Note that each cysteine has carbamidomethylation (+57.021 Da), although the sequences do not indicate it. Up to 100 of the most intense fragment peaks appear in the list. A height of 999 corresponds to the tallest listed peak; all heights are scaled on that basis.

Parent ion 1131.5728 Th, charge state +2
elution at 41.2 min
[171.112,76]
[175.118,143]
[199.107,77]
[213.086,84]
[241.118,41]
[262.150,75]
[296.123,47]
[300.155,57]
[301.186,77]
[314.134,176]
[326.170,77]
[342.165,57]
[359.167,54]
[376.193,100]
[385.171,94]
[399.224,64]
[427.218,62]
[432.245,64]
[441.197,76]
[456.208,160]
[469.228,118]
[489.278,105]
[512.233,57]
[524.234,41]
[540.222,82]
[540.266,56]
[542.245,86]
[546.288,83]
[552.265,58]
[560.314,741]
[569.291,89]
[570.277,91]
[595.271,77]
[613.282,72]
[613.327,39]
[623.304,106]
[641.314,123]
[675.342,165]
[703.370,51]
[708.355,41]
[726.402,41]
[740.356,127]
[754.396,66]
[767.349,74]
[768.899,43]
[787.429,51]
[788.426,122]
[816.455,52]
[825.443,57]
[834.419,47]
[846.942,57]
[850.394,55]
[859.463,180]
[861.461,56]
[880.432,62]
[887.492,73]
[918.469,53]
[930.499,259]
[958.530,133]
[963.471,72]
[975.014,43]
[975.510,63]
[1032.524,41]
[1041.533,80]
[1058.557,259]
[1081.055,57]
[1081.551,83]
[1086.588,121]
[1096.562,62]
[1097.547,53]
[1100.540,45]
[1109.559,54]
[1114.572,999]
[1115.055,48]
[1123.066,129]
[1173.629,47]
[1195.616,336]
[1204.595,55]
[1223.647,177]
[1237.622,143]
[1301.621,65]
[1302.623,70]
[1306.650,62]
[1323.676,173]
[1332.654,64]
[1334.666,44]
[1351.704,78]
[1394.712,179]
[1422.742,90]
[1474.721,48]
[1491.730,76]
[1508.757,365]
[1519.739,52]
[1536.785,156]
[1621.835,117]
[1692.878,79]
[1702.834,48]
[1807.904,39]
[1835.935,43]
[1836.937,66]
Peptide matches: none found

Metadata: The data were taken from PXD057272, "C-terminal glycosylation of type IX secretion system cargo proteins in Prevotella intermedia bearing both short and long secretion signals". The origin of the sample is Prevotella intermedia ATCC 25611 = DSM 20706. Conditions of this sample: strain: ATCC 25611; medium: brain-heart infusion and tryptic soy broth with hemin, vitamin K and cysteine; time: 24 h growth. Cleavage enzyme: trypsin. The measurements were made on Orbitrap Fusion Lumos.